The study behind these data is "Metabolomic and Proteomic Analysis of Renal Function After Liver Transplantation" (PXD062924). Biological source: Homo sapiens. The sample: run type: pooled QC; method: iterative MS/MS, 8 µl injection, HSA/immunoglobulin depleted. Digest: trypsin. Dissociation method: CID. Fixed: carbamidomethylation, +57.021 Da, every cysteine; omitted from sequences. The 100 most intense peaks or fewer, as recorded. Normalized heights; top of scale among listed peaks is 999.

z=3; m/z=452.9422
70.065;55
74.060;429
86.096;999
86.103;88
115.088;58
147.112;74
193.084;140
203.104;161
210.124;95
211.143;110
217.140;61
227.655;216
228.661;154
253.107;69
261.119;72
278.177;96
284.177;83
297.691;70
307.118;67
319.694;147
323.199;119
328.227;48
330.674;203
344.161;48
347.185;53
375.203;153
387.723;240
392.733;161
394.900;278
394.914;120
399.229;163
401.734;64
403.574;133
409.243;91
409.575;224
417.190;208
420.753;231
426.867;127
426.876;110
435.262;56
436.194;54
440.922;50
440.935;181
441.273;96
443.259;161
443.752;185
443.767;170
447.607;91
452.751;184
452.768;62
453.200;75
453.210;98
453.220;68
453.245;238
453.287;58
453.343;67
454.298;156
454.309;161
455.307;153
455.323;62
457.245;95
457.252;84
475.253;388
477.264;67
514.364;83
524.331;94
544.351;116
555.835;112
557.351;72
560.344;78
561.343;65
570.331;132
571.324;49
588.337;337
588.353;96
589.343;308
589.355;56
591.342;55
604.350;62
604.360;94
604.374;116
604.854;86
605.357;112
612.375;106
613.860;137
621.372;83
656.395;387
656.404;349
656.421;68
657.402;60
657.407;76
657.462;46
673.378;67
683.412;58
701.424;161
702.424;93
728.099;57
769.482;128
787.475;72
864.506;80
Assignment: LPYTIITTPPLK (prob. 99%)
Modified residues: none
Explained intensity: 32%
Bonds covered: 7 of 11
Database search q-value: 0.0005
Taxon: Homo sapiens
Fragment assignments:
86.096 Imm-L/I
74.060 y1++
475.253 b4+
656.395 y6+
588.337 b5+
227.655 y4++
701.424 b6+
319.694 y6-H2O++
613.860 y11-NH3++
570.331 b5-H2O+
769.482 y7+
211.143 b2+
278.177 y5++
457.245 b4-H2O+
702.424 b6+ iso1
409.243 internal TPPL
560.344 a5+
147.112 y1+
657.402 y6+ iso1
683.412 b6-H2O+
70.065 Imm-P